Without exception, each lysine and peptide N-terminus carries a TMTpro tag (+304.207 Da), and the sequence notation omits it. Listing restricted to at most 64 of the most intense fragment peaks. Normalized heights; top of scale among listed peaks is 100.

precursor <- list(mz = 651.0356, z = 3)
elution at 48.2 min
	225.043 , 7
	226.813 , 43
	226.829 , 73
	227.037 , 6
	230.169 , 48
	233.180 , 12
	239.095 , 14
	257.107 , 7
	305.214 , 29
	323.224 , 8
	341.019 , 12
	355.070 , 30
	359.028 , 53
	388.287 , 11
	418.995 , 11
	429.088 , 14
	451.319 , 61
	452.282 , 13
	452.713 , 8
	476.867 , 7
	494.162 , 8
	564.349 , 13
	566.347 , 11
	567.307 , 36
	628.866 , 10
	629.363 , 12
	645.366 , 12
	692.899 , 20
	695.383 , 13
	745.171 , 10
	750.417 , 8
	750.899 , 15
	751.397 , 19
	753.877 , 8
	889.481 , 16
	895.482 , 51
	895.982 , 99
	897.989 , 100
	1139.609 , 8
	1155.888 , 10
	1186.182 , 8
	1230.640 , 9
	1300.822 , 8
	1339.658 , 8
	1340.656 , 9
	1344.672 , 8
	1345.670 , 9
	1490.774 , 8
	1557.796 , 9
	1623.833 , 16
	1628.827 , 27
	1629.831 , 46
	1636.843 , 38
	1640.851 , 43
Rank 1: FDQEKEDK
ID confidence: 99%
Calculated mass: 1950.0880 Da
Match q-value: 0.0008
From protein: Putative actin-binding protein (Bd0697, Q6MPZ1)
Location: 57-64
Protein's organism: Bdellovibrio bacteriovorus
Neutral mass: 1950.085 Da
Stretches of unproven order: Q3-E4
Peak annotations: 305.214 intact tag, 451.319 y1, 452.282 b1, 564.349 y4^2, 566.347 y2, 567.307 b2, 628.866 b5^2, 629.363 b5^2 iso1, 645.366 prec-17^3, 692.899 y6^2, 695.383 y3, 750.417 y7^2, 750.899 b7^2, 751.397 b7^2 iso1

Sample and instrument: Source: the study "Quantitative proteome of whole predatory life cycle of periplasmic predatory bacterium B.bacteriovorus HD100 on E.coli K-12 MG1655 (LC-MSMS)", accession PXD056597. In terms of species, the sample is from Bdellovibrio bacteriovorus HD100. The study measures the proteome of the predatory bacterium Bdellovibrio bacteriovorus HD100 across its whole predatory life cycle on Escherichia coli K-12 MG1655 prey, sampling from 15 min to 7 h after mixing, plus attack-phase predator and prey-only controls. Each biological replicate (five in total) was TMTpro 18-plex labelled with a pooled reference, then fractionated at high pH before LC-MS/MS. Experimental condition: strain: HD100 and K-12 MG1655; material: cell pellet; genotype: wild type; medium: Ca/HEPES buffer. Digest: trypsin. The mass spectrometer was Orbitrap Fusion Lumos.